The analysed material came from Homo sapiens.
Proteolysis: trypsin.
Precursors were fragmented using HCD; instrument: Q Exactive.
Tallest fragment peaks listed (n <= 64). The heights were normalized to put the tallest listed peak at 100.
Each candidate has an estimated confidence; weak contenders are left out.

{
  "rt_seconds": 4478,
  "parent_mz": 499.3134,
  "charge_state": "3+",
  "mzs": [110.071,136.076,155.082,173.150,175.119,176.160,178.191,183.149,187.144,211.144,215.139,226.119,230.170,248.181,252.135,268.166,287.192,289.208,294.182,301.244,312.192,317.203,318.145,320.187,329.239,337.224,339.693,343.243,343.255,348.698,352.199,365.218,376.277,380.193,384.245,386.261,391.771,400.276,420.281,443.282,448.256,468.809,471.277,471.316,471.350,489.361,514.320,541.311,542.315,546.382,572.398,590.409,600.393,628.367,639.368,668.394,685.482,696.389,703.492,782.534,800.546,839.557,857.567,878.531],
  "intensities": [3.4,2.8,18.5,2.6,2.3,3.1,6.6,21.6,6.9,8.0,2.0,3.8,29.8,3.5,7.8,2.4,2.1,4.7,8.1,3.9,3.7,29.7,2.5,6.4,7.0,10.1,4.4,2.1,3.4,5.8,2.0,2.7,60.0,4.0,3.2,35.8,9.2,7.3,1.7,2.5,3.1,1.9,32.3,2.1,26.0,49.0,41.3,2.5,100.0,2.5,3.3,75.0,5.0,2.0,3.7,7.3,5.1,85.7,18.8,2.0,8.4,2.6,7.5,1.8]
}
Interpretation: (+229.16)-SPGAPGPLTLK(+229.16) (very high)
Mods: a TMT 6/10/11-plex tag on the N-terminus and a TMT 6/10/11-plex tag on K11
Elemental formula: C63[13C]8H120N14[15N]2O18
Calculated monoisotopic mass: 1494.9176 Da
Precursor error: +0.5 ppm
Cleavages seen: 9 of 10
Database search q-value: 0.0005
Measured neutral mass: 1494.918 Da
Residues whose order the peaks leave open: P2-G3
Marked peaks: {"155.082": "internal-PG", "183.149": "internal-PL-CO", "187.144": "internal-LT-CO", "211.144": "internal-PL", "215.139": "internal-LT", "226.119": "internal-PGA", "230.170": "whole tag", "252.135": "internal-PGP", "268.166": "internal-GPL", "287.192": "y3-NH3^2+", "289.208": "a1", "294.182": "internal-PLT-H2O", "312.192": "internal-PLT", "317.203": "b1", "343.243": "y4-H2O^2+", "365.218": "internal-PGPL", "376.277": "y1", "380.193": "internal-PGAPG", "386.261": "a2", "391.771": "y5-H2O^2+", "420.281": "y6-H2O^2+", "443.282": "a3", "468.809": "y7-H2O^2+", "471.277": "b3", "471.350": "y2-H2O", "489.361": "y2", "514.320": "a4", "542.315": "b4", "572.398": "y3-H2O", "590.409": "y3", "639.368": "b5", "668.394": "a6", "685.482": "y4-H2O", "696.389": "b6", "703.492": "y4", "782.534": "y5-H2O", "800.546": "y5", "839.557": "y6-H2O", "857.567": "y6"}